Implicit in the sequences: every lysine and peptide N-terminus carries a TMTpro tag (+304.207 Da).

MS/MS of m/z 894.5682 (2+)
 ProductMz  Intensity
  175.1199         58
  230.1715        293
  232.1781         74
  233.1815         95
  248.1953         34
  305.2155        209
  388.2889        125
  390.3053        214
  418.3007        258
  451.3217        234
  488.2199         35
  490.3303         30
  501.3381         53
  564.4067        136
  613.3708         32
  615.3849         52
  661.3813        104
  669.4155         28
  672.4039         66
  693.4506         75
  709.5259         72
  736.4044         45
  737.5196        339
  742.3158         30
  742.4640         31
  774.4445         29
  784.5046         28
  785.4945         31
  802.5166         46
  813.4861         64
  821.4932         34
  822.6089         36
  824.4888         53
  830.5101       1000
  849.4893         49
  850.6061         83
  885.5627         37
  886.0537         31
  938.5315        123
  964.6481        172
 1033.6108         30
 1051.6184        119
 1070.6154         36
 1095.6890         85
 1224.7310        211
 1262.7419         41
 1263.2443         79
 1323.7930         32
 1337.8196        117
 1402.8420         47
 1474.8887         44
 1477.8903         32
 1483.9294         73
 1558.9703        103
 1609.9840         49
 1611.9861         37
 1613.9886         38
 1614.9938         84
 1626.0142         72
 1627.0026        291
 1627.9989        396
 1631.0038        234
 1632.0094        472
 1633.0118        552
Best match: KLNMELK (confidence 0.50) / KINMELK (confidence 0.50)
Mass alone cannot separate the I and L versions.
Assigned peaks under the best match:
| m/z | ion |
|---|---|
| 737.52 | b1 |
| 451.32 | y1 |
| 1224.73 | b5 |
| 305.22 | whole tag |
| 964.65 | b3 |
| 564.41 | y2 |
| 938.53 | y5 |
| 1051.62 | y6 |
| 1337.82 | b6 |
| 1095.69 | b4 |
| 850.61 | b2 |
| 693.45 | y3 |
| 709.53 | a1 |
| 824.49 | y4 |
| 885.56 | p-H2O^2+ |
| 822.61 | a2 |
| 488.22 | internal-LNME |
| 886.05 | p-NH3^2+ |
| 1033.61 | y6-H2O |
| 669.42 | b6^2+ |

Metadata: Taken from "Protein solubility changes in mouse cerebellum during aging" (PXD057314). Species: Mus musculus. The peptides result from digestion with trypsin. The spectra come from Orbitrap Exploris 480, and fragmentation was by HCD.